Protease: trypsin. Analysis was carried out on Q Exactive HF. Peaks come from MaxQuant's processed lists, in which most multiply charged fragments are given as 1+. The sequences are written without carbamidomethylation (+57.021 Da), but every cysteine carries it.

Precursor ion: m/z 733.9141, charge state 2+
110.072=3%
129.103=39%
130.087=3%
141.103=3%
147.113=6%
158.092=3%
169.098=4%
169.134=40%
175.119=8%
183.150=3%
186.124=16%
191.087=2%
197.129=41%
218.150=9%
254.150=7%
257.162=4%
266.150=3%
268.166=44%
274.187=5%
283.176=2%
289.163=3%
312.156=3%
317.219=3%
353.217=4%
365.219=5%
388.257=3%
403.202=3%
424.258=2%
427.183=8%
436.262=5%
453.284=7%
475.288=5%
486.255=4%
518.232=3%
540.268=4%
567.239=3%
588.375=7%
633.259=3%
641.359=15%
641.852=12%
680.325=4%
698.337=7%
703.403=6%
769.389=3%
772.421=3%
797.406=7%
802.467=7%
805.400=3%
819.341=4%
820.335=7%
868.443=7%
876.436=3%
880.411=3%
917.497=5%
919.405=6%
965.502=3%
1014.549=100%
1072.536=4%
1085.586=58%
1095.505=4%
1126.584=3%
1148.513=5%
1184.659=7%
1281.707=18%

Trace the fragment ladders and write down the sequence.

Precursor (2+) at m/z 733.9141: neutral mass 1465.814 Da.

y ladder (C-terminus first), start = water + proton (19.018):
y1 147.113: +128.095 = K
y2 218.150: +71.037 = A
y3 317.219: +99.069 = V
y4 388.257: +71.038 = A
y5 475.288: +87.031 = S
y6 588.375: +113.087 = L/I
y7 703.403: +115.028 = D
y8 802.467: +99.064 = V
y9 917.497: +115.030 = D
y10 1014.549: +97.052 = P
y11 1085.586: +71.037 = A
y12 1184.659: +99.073 = V
y13 1281.707: +97.048 = P
From the last y ion to the whole peptide (MH+): 185.11 = a gap, perhaps G + K

Beginning at a proton (1.007), read the b ions from the N-terminus:
b2 186.124: +185.117 = a gap, perhaps G + K
b3 283.176: +97.052 = P
b5 453.284: +170.108 = a gap, perhaps A + V, or G + L/I

Result: (185.117 Da)PVAPDVDLSAVAK, incomplete where a mass is shown. L = Leu or Ile.

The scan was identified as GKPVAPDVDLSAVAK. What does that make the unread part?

- GK: calculated 185.116, observed 185.117
Calculated mass 1465.814 Da; observed 1465.814 Da.

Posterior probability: 0.99
Labelled peaks: 147.113: y1, 218.150: y2, 317.219: y3, 388.257: y4, 475.288: y5, 588.375: y6, 703.403: y7, 802.467: y8, 917.497: y9, 1014.549: y10, 1085.586: y11, 1184.659: y12, 1281.707: y13, 641.359: y13++, 186.124: b2, 283.176: b3, 453.284: b5, 129.103: y1-H2O, 130.087: y1-NH3, 169.098: b2-NH3, 266.150: b3-NH3, 365.219: b4-NH3, 169.134: internal-PV-CO, 197.129: internal-PV, 268.166: internal-PVA, 312.156: internal-PDV, 427.183: internal-PDVD, 540.268: internal-PDVDL